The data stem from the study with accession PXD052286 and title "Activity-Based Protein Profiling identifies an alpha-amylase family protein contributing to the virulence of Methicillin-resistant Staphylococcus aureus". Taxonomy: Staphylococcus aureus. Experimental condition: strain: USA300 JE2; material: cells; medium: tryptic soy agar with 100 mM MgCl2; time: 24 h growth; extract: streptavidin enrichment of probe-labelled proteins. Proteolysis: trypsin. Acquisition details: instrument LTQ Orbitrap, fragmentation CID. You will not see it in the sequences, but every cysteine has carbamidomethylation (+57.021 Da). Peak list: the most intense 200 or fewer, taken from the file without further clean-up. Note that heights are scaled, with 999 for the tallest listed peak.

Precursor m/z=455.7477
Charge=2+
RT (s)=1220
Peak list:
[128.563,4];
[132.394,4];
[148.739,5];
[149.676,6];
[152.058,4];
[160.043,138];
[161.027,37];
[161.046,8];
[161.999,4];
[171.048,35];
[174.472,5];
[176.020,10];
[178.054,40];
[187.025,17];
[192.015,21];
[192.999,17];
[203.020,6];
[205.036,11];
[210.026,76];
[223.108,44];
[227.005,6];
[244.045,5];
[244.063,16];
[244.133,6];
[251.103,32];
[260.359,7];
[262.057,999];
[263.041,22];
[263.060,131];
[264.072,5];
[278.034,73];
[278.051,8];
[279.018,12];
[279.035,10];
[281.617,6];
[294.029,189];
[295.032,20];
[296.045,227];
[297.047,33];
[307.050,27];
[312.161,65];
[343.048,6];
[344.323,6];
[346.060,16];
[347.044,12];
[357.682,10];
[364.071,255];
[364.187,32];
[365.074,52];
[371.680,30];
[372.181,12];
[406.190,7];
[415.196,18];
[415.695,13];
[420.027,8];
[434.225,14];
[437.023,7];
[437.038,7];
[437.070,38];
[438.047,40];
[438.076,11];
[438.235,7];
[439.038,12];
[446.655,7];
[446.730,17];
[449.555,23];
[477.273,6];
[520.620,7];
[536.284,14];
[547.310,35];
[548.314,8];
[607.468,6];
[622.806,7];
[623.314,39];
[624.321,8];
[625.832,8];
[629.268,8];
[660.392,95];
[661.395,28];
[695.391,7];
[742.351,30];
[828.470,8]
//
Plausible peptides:
- SYLISEAK - 0.50
Fragment assignments:
* 223.108 = a(2)
* 251.103 = b(2)
* 364.187 = b(3)
* 434.225 = y(4)
* 477.273 = b(4)
* 547.310 = y(5)
* 548.314 = y(5) isotope
* 660.392 = y(6)
* 661.395 = y(6) isotope